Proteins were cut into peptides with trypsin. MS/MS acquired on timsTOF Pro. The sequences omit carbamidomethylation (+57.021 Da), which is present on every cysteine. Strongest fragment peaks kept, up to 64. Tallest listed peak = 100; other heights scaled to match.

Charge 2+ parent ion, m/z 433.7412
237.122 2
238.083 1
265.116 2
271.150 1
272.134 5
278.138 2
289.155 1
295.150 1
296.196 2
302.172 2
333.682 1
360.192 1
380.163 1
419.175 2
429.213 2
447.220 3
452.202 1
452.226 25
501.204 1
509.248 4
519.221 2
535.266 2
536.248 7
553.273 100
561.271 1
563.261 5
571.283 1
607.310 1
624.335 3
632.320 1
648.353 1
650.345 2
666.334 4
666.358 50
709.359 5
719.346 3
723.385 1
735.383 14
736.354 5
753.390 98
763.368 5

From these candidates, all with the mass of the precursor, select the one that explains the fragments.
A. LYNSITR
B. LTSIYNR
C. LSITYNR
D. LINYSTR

Answer C: LSITYNR.

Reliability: 0.99
Fragment ions:
  237.122 internal TY-CO
  265.116 internal TY
  271.150 y2-H2O
  272.134 y2-NH3
  296.196 b3-H2O
  302.172 internal SIT
  333.682 y5(2+)
  452.226 y3
  535.266 y4-H2O
  536.248 y4-NH3
  553.273 y4
  648.353 y5-H2O
  666.358 y5
  735.383 y6-H2O
  753.390 y6